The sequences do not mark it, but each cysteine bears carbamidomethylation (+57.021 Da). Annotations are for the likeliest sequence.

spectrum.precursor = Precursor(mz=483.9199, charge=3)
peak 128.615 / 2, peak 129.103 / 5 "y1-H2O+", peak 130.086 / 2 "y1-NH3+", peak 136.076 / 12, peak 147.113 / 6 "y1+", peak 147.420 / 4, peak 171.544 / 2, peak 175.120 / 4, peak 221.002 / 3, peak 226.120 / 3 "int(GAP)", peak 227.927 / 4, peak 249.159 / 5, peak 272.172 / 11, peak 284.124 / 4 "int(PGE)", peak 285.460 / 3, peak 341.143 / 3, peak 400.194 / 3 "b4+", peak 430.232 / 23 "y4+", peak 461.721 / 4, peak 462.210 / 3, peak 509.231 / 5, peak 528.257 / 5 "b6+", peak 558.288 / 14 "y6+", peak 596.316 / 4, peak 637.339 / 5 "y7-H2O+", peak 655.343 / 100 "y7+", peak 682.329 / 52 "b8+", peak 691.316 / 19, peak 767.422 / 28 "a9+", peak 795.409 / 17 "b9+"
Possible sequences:
1. AGRN[+0.9840]GAPGIPGAPGEK: 85%
Modified residues: deamidation on N4
Molecular formula: C61H100N20O21
Precursor error: +0.5 ppm
Backbone bonds with an ion: 7 of 15
Species: Trichoplusia ni

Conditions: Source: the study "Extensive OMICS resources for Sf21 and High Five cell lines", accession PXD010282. Species in the dataset: Spodoptera frugiperda and Trichoplusia ni. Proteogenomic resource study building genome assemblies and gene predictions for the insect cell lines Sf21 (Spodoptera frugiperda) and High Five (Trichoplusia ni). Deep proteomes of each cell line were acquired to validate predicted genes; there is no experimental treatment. Conditions of this sample: strain: High Five; material: cells; extract: tryptic peptides, high pH reversed-phase prefractionated; method: MaxQuant Andromeda peak list, HCD FTMS. The peptides come from proteins digested with trypsin. Fragments with a clear isotope pattern were recalculated as singly charged ions.